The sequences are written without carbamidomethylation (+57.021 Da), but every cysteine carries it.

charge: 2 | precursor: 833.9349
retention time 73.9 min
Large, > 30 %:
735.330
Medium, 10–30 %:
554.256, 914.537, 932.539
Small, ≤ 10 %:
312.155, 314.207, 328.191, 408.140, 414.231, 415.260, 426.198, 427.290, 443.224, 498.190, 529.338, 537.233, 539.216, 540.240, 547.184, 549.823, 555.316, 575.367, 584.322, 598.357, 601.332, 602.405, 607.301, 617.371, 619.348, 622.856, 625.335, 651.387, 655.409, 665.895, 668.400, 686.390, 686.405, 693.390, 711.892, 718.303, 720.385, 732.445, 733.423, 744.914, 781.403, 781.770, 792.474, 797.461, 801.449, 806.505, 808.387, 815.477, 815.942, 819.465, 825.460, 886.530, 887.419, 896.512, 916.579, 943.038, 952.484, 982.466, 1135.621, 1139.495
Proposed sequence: IVTLTSAFVPVNDQY 85%
Mods: none; Chemical formula: C77H119N17O24; Calculated mass: 1665.8614 Da; Mass error: -3.7 ppm; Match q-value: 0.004; From protein: Alpha-2-macroglobulin like 1 (A2ML1, F1MB32); Residues: 143-157; Taxon: Bos taurus; Specificity: one end was not made by the enzyme
Peaks accounted for:
- y6, 735.33
- b3 +IVT, 314.21
- b4 +L, 427.29
- b7 +TSA, 686.41
- b9 +FV, 932.54
- y3-NH3, 408.14
- y6-NH3, 718.30
- b7-H2O, 668.40
- b9-H2O, 914.54
- internal-PVND, 426.20
- internal-PVNDQ, 554.26

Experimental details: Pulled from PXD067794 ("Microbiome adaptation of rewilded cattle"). In terms of species, the sample is from Bos taurus. Conditions of this sample: material: feces; setting: rewilded free-ranging herd, forest and coastal foraging; extract: microbial cell protein, in-gel tryptic digest. Proteolytic enzyme: trypsin. Analysis was carried out on timsTOF Pro.